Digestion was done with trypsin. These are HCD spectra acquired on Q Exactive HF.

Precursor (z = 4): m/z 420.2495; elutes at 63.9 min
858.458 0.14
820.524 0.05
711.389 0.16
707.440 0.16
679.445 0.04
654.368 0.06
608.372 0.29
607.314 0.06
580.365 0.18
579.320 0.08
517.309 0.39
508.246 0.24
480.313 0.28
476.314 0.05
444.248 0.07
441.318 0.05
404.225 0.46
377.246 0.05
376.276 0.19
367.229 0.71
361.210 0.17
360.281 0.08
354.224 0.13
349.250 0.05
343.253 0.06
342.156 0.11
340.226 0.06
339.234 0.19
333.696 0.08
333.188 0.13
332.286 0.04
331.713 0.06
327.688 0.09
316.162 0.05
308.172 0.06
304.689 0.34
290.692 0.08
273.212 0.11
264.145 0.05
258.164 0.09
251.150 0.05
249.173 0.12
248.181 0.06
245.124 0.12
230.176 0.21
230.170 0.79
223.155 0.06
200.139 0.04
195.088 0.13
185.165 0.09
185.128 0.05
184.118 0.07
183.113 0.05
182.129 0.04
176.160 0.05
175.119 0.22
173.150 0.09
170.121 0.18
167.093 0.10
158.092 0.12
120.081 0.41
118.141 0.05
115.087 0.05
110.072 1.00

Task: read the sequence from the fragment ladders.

The precursor ion at m/z 420.2495 carries charge 4+, so its neutral mass is 1676.969 Da.

Reading from the C-terminal end, the y series starts at water plus a proton (19.018):
y1 175.119: +156.101 = R
y3 333.188: +158.069 = a gap that fits A + S, or G + T (order open)
y4 404.225: +71.037 = A
y5 517.309: +113.084 = L/I
y6 654.368: +137.059 = H
y7 711.389: +57.021 = G
y8 858.458: +147.069 = F
From the final y ion to the full peptide (MH+): 819.52 = a gap, not read here

b series | from N-terminus | start H+ (1.007):
b1 367.229: +366.222 = H with the terminal +229.16
b2 480.313: +113.084 = L/I
b3 608.372: +128.059 = Q
b4 707.440: +99.068 = V
b5 820.524: +113.084 = L/I

Combined: (tmt)-HLQVLFGHLA[gap 158.069]R. These steps give only the mass of each gap. Leu and Ile weigh the same, so both are written L.

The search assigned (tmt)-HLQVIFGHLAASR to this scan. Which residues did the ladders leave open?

- AS: calculated 158.069, observed 158.069
The whole peptide comes to 1676.968 Da, against 1676.969 measured.

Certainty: confident, 99%
Annotated peaks:
immonium H: 110.072
immonium F: 120.081
y1-NH3: 158.092
int GH-CO: 167.093
y1: 175.119
b1 2+: 184.118
int LA: 185.128
int GH: 195.088
int HL-CO: 223.155
whole tag: 230.170
y2-NH3: 245.124
int HL: 251.150
b3 2+: 304.689
int GHL: 308.172
y3-NH3: 316.162
y6 2+: 327.688
y3: 333.188
a1: 339.234
int FGH: 342.156
b4 2+: 354.224
b1: 367.229
y4: 404.225
b2: 480.313
y5: 517.309
b3: 608.372
y6: 654.368
a4: 679.445
b4: 707.440
y7: 711.389
b5: 820.524
y8: 858.458